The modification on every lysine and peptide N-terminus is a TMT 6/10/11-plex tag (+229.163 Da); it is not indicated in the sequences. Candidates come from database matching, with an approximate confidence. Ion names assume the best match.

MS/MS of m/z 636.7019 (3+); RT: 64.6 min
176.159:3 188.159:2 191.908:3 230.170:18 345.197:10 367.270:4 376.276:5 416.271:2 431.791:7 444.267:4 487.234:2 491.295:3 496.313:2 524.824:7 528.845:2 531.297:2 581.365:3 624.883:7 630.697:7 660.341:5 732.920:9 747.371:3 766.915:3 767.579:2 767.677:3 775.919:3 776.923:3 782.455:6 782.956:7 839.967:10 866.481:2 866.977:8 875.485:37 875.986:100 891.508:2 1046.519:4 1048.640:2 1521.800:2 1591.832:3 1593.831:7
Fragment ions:
230.170 → tag ion
345.197 → b1
367.270 → y2 2+
376.276 → y1
416.271 → a2
431.791 → y3 2+
444.267 → b2
496.313 → y4 2+
524.824 → y5 2+
531.297 → b3
581.365 → y6 2+
624.883 → y7 2+
630.697 → precursor-H2O 3+
660.341 → b4
732.920 → y9 2+
747.371 → b5
766.915 → b10 2+
782.455 → y10 2+
782.956 → y10 2+ isotope
1046.519 → b8
1048.640 → y5
Interpretation: DVSESLGEEKK
Reliability: confident, 99%
Could also be: none
Monoisotopic mass: 1907.0820 Da; Matched intensity: 37%; Backbone bonds with an ion: 10 of 10

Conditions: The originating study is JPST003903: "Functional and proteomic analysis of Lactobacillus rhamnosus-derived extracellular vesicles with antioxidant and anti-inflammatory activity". The sample was sourced from Lacticaseibacillus rhamnosus. Recorded for this sample: strain: BS-Pro-8 (KCTC 15876BP); material: bacterial vesicles (extracellular vesicles and cell-derived vesicles, pooled); method: TMT 6-plex, nano-LC C18, Orbitrap Exploris 480; tmt channels: extracellular vesicles and cell-derived vesicles. The peptides result from digestion with trypsin. The technique used to fragment the peptides was HCD.